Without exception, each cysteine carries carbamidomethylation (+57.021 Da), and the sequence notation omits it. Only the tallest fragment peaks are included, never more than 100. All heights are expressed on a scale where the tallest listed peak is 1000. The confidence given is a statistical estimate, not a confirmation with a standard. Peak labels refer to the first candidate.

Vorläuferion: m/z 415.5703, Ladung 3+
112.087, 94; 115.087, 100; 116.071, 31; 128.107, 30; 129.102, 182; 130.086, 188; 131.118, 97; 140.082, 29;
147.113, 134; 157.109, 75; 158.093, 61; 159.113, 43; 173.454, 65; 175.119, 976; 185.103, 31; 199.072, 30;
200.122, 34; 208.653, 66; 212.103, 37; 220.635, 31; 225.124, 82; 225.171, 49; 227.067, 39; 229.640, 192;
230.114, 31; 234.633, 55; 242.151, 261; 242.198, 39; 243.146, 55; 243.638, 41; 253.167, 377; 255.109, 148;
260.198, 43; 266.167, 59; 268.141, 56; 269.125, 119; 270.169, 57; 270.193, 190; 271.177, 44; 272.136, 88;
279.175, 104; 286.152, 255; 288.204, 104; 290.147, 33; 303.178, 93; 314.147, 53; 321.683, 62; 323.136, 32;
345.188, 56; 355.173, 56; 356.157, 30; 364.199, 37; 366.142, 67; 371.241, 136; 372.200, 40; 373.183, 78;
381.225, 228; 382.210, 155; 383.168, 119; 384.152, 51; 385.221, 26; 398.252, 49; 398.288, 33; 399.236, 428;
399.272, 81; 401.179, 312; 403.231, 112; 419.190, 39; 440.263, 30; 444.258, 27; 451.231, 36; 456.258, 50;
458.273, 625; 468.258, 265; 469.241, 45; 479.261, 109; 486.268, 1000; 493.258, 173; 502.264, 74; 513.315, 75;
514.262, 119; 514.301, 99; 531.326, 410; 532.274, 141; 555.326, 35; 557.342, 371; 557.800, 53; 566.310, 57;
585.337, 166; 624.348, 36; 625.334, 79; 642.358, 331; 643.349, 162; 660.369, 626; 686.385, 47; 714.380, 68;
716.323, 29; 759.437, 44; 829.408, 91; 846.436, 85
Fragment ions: {"112.087": "Imm-R-NH3", "129.102": "y1-H2O", "130.086": "y1-NH3", "147.113": "y1", "200.122": "b3++", "208.653": "y3++", "234.633": "b4-H2O++", "242.198": "a2", "243.638": "b4++", "253.167": "b2-NH3", "260.198": "y2", "266.167": "y4++", "268.141": "int. RE-H2O", "270.193": "b2", "272.136": "int. DR", "286.152": "int. RE", "321.683": "y5-H2O++", "355.173": "int. RES-H2O", "371.241": "a3", "373.183": "int. RES", "381.225": "b3-H2O", "382.210": "b3-NH3", "383.168": "int. EDR-H2O", "385.221": "int. DRI", "398.288": "y3-H2O", "399.236": "b3", "399.272": "y3-NH3", "401.179": "int. EDR", "458.273": "a4", "468.258": "b4-H2O", "469.241": "b4-NH3", "486.268": "b4", "493.258": "b8++", "513.315": "y4-H2O", "514.262": "int. EDRI", "514.301": "y4-NH3", "531.326": "y4", "557.342": "a5", "557.800": "y9-NH3++", "566.310": "y9++", "585.337": "b5", "642.358": "y5-H2O", "643.349": "y5-NH3", "660.369": "y5", "686.385": "a6", "714.380": "b6", "759.437": "y6", "829.408": "b7"}
Possible identities:
  IRESVEDRIK, probability 99%
Modifications: none; Chemical formula: C52H93N17O18; Matched intensity: 66%; Bonds covered: 9 of 9; Protein match: Adenylosuccinate synthetase (purA, O68581); Precursor neutral mass: 1243.689 Da

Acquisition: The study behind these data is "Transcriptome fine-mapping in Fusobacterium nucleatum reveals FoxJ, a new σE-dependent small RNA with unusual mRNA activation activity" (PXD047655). Material from Fusobacterium nucleatum subsp. nucleatum ATCC 23726 was analysed. Cleavage enzyme: trypsin. Mass spectrometer Orbitrap Fusion, fragmentation HCD.